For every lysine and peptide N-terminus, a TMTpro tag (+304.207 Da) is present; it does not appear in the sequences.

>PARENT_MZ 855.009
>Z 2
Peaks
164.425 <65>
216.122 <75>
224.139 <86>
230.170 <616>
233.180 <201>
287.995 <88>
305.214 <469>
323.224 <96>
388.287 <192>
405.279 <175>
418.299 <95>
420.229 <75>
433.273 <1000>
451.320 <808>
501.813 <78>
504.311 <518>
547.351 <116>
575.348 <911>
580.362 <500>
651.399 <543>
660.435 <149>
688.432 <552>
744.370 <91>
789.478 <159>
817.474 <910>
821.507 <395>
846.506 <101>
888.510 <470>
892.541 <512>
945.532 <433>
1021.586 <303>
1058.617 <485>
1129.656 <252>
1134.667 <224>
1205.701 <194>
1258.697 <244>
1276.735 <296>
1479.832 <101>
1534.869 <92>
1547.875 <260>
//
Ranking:
  QAALEAGLAEK - almost certain, 99%
Modifications: only the fixed ones | Monoisotopic mass: 1708.0016 Da | Species: Mus musculus
Ion assignments: y1 451.320 | y2 580.362 | y3 651.399 | y5 821.507 | y6 892.541 | y7 1021.586 | y8 1134.667 | y9 1205.701 | y10 1276.735 | b1 433.273 | b2 504.311 | b3 575.348 | b4 688.432 | b5 817.474 | b6 888.510 | b7 945.532 | b8 1058.617 | b9 1129.656 | b10 1258.697 | a1 405.279 | a3 547.351 | a4 660.435 | a5 789.478 | whole tag 305.214

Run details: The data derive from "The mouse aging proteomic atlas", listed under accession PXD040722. Sample source (organism): Mus musculus. Sample conditions: strain: C57BL/6J; genotype: wild type; mixed in run: ages 6, 15, 24 and 30 months. Digestion protease: trypsin. Instrument: Orbitrap Fusion Lumos.